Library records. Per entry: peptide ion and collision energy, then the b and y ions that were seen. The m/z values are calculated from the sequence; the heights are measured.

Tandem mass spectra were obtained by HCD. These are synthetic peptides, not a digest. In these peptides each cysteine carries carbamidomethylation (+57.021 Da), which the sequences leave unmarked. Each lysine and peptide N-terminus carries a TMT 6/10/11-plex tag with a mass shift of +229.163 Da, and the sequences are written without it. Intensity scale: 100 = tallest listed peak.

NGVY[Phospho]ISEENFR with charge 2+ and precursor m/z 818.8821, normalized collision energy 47
175.119   100% (y1+); 322.187   31% (y2+); 344.213   66% (b1+); 401.235   74% (b2+); 436.230   33% (y3+); 500.303   86% (b3+); 565.273   25% (y4+); 694.315   8% (y5+);
743.333   44% (b4+); 781.348   10% (y6+); 856.417   6% (b5+); 894.432   6% (y7+)

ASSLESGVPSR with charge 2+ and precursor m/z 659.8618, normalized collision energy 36
175.119   40% (y1+); 262.151   1% (y2+); 301.207   37% (b1+); 359.204   39% (y3+); 388.239   18% (b2+); 458.272   4% (y4+); 475.271   20% (b3+); 515.294   9% (y5+);
588.355   26% (b4+); 602.326   64% (y6+); 717.398   50% (b5+); 731.368   16% (y7+); 804.430   17% (b6+); 844.452   14% (y8+); 861.452   100% (b7+); 931.484   20% (y9+);
960.520   81% (b8+); 1018.516   48% (y10+); 1144.605   16% (b10+)

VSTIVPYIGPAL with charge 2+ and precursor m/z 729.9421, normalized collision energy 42
132.102   3% (y1+); 203.139   10% (y2+); 300.192   36% (y3+); 329.239   21% (b1+); 357.213   16% (y4+); 416.271   17% (b2+); 470.297   2% (y5+); 517.318   77% (b3+);
630.402   100% (b4+); 729.471   87% (b5+); 826.524   3% (b6+); 989.587   8% (b7+)

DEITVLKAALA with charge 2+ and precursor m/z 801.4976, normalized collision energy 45
203.139   1% (y2+); 345.197   71% (b1+); 474.240   100% (b2+); 587.324   47% (b3+); 629.403   43% (y10++); 664.913   23% (b8++); 688.371   74% (b4+); 700.432   13% (b9++);
702.471   11% (y5+); 756.974   2% (b10++); 787.440   45% (b5+); 815.555   8% (y6+); 900.524   24% (b6+); 914.624   3% (y7+); 1015.671   3% (y8+)

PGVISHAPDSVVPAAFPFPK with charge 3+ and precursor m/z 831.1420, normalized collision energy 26
376.276   4% (y1+); 432.763   4% (y5++); 446.266   4% (b7++); 473.328   22% (y2+); 552.326   26% (y8++); 595.822   15% (b10++); 601.860   4% (y9++); 645.356   37% (b11++);
694.890   100% (b12++); 717.450   59% (y4+); 778.935   7% (b14++); 814.454   22% (b15++); 820.488   4% (b6+); 864.518   15% (y5+); 887.988   15% (b16++); 891.525   15% (b7+);
935.555   4% (y6+); 1103.645   44% (y8+); 1202.714   4% (y9+); 1388.774   7% (b12+)

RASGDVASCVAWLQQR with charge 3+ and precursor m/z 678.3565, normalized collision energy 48
175.119   16% (y1+); 193.639   2% (b1++); 301.185   1% (b4++); 303.178   5% (y2+); 358.698   100% (b5++); 386.271   4% (b1+); 408.232   9% (b6++); 431.236   6% (y3+);
443.751   9% (b7++); 487.267   4% (b8++); 544.320   8% (y4+); 567.282   2% (b9++); 601.362   2% (b4+); 716.389   22% (b5+); 730.399   6% (y5+); 801.437   8% (y6+);
815.457   3% (b6+); 886.494   1% (b7+); 900.505   2% (y7+); 973.526   1% (b8+)

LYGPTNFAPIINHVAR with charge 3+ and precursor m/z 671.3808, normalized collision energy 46
175.119   16% (y1+); 241.645   2% (y4++); 246.156   7% (y2+); 298.667   1% (y5++); 343.254   51% (b1+); 345.224   6% (y3+); 355.209   2% (y6++); 482.283   9% (y4+);
506.318   43% (b2+); 563.339   100% (b3+); 596.326   14% (y5+); 660.392   2% (b4+); 709.410   18% (y6+); 761.440   17% (b5+); 822.494   8% (y7+); 875.482   38% (b6+);
919.547   36% (y8+); 990.584   4% (y9+); 1022.551   2% (b7+); 1137.653   1% (y10+)

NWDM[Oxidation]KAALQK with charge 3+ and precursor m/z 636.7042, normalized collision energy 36
344.213   46% (b1+); 376.276   38% (y1+); 504.334   31% (y2+); 530.292   15% (b2+); 558.879   23% (y6++); 610.829   8% (b6++); 617.418   31% (y3+); 632.397   31% (y7++);
645.319   100% (b3+); 688.456   31% (y4+); 759.493   23% (y5+); 766.918   8% (b9++)

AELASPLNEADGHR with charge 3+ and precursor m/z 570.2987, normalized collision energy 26
175.119   6% (y1+); 278.135   3% (y5++); 301.207   1% (b1+); 312.178   2% (y2+); 342.657   2% (y6++); 369.199   18% (y3+); 399.678   11% (y7++); 430.250   6% (b2+);
484.226   16% (y4+); 504.746   51% (y9++); 543.334   16% (b3+); 548.263   10% (y10++); 555.263   31% (y5+); 614.371   42% (b4+); 684.306   21% (y6+); 701.403   100% (b5+);
767.889   1% (b13++); 798.349   65% (y7+); 911.433   8% (y8+); 911.540   9% (b7+); 1008.486   14% (y9+); 1025.583   2% (b8+); 1095.518   2% (y10+)

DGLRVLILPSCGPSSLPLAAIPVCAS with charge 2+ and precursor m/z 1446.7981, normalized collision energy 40
337.118   59% (y3+); 345.197   34% (b1+); 402.219   10% (b2+); 533.239   40% (y5+); 671.404   21% (b4+); 847.977   59% (b14++); 883.556   27% (b6+); 891.493   100% (b15++);
948.035   48% (b16++); 996.640   51% (b7+); 1053.103   21% (b18++); 1109.724   61% (b8+)

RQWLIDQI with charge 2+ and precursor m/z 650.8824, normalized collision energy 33
132.102   2% (y1+); 260.160   1% (y2+); 375.187   1% (y3+); 407.250   6% (b4++); 463.792   7% (b5++); 521.306   100% (b6++); 585.335   19% (b7++); 700.409   1% (b3+);
813.493   3% (b4+); 926.577   2% (b5+); 1041.604   5% (b6+); 1169.663   2% (b7+)

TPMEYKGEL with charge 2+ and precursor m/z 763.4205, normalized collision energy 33
331.218   100% (b1+); 559.311   6% (b3+); 598.315   15% (y8++); 604.841   18% (b6++); 633.352   7% (b7++); 675.424   12% (y4+); 688.354   14% (b4+); 697.873   34% (b8++);
838.487   17% (y5+); 851.417   5% (b5+); 967.530   8% (y6+); 1098.570   4% (y7+); 1195.623   72% (y8+)

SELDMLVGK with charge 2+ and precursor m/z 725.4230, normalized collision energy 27
317.202   20% (b1+); 376.276   24% (y1+); 433.297   78% (y2+); 446.245   34% (b2+); 532.366   35% (y3+); 559.329   21% (b3+); 645.450   20% (y4+); 674.356   100% (b4+);
776.490   69% (y5+); 805.396   19% (b5+); 891.517   16% (y6+); 918.480   21% (b6+); 1004.601   13% (y7+); 1074.570   5% (b8+); 1133.644   4% (y8+)

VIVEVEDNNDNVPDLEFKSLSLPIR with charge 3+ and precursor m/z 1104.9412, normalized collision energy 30
175.119   12% (y1+); 329.239   38% (b1+); 385.256   25% (y3+); 442.323   38% (b2+); 541.391   38% (b3+); 645.411   25% (y9++); 670.434   38% (b4+); 766.474   100% (y11++);
769.502   38% (b5+); 872.514   100% (y13++); 898.545   38% (b6+); 922.048   12% (y14++); 979.070   62% (y15++); 1013.572   38% (b7+); 1150.626   38% (y18++); 1208.140   12% (y19++);
1272.661   12% (y20++); 1356.684   25% (b10+); 1436.250   12% (y23++); 1492.792   12% (y24++); 1569.796   25% (b12+); 1744.021   38% (y13+)